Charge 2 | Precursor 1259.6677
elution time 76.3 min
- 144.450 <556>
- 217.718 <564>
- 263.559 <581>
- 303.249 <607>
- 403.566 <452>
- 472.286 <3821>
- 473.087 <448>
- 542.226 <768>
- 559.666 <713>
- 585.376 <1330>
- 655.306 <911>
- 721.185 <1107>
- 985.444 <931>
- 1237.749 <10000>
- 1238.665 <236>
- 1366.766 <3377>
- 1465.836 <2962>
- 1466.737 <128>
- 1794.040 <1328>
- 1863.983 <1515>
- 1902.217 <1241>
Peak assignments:
| m/z | ion |
|---|---|
| 472.29 | y4 |
| 585.38 | y5 +I |
| 1237.75 | y11 |
| 1465.84 | y13 +VE |
| 655.31 | b6 |
Candidate sequences:
  IPESNNPDWVEPETILVIPSIR - weak

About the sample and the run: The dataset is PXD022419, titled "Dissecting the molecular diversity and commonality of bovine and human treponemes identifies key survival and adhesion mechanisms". Experimental condition: material: cell pellet. enzyme=trypsin. What were the spectra measured on? Q Exactive.